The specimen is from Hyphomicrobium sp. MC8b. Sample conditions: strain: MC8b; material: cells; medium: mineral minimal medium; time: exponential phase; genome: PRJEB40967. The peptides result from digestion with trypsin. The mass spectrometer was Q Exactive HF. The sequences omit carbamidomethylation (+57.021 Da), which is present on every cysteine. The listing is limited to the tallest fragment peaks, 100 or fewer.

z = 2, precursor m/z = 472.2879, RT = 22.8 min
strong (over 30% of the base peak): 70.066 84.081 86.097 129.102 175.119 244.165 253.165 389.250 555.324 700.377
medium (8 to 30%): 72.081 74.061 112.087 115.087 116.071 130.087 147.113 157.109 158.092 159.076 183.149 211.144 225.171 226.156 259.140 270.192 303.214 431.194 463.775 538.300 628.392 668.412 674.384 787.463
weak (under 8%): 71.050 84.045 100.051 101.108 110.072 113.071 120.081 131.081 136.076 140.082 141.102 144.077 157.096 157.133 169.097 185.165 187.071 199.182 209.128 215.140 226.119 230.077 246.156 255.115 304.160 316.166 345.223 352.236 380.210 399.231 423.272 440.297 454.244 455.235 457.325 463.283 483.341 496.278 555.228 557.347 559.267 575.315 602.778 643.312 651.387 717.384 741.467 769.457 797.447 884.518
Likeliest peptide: RLVADITR 99%
PTMs: none | Theoretical neutral mass: 942.5611 Da | Matched intensity: 49% | Cleavages seen: 7 of 7 | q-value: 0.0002 | Protein: Protein-export protein SecB (secB, N0BHI6) | Position in protein: 131-138
Annotated peaks: 175.119 y1, 389.250 y3, 575.315 y5, 674.384 y6, 787.463 y7, 270.192 b2, 440.297 b4, 555.324 b5, 668.412 b6, 769.457 b7, 157.109 y1-H2O, 158.092 y1-NH3, 259.140 y2-NH3, 253.165 b2-NH3, 352.236 b3-NH3, 423.272 b4-NH3, 538.300 b5-NH3, 651.387 b6-NH3, 463.283 p-H2O++, 463.775 p-NH3++, 159.076 internal-AD-CO, 187.071 internal-AD, 215.140 internal-IT, 72.081 imm V, 74.061 imm T, 86.097 imm L/I, 112.087 imm R-NH3